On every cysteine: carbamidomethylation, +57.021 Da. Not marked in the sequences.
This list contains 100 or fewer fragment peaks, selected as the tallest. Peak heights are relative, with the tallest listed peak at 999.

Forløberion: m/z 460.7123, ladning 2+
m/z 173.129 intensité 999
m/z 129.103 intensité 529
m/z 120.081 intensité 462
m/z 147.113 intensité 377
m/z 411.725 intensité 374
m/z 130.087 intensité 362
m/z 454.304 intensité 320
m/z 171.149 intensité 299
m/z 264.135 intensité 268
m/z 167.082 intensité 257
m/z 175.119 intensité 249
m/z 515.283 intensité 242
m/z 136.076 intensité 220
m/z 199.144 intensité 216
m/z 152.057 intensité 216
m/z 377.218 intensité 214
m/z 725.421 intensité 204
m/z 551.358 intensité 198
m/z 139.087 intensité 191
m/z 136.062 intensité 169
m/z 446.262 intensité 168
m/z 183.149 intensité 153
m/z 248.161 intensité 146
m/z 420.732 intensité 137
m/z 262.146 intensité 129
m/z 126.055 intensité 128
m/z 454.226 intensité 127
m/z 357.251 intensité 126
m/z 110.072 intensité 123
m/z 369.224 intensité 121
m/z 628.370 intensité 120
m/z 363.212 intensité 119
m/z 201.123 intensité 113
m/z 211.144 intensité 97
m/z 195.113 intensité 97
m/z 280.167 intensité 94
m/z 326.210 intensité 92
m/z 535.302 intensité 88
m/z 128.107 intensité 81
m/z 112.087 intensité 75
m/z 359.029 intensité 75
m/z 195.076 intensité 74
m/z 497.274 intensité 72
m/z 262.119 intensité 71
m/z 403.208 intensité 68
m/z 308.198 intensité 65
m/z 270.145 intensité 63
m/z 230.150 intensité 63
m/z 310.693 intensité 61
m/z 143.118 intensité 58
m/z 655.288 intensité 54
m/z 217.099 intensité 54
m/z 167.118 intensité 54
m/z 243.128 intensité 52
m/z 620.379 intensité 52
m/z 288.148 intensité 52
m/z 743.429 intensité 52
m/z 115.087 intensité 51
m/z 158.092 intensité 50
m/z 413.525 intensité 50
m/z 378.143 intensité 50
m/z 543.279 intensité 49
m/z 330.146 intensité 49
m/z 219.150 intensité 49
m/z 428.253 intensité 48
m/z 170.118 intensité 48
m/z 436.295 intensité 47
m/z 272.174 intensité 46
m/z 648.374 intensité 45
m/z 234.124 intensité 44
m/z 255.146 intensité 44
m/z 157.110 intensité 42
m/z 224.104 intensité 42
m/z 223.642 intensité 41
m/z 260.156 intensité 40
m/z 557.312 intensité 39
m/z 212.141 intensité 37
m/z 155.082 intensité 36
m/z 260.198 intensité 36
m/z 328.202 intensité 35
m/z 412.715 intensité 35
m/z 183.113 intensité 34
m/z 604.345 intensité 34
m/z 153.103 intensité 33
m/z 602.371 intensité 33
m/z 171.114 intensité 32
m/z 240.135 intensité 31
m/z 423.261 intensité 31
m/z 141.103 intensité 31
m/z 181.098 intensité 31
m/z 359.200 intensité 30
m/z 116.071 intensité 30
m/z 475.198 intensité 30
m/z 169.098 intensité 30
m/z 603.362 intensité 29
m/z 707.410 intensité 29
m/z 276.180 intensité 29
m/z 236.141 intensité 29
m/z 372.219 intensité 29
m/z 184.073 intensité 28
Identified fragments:
175.119,y1
272.174,y2
359.200,y3
543.279,y5
377.218,y7++
378.143,b3
475.198,b4
157.110,y1-H2O
158.092,y1-NH3
255.146,y2-NH3
183.113,b2-H3PO4
280.167,b3-H3PO4
411.725,parent-H3PO4++
112.087,imm R-NH3
First choice: S[Phospho]LPPSSPR
Assignment confidence: very likely
Could also be: none found
Molecular formula: C36H62N11O15P; Calculated monoisotopic mass: 919.4164 Da; Precursor mass error: -6.9 ppm; Explained intensity: 12%; Cleavages seen: 6 of 7; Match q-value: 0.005; From protein: Mob1 family protein (mob1-2, Q7S9M7); Location: 2-9; Residues the ladder does not order: L2-P3

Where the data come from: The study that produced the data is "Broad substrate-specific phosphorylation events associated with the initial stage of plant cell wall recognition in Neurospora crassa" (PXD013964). Taxonomy: Neurospora crassa. Recorded for this sample: strain: FGSC 2489; genotype: wild type; medium: Vogel's salts, pre-grown on 2% sucrose; treatment: cellobiose; dose: 0.5%; time: 2 minute; extract: IMAC phosphopeptide enrichment. The digest was prepared with trypsin. Instrument | Q Exactive.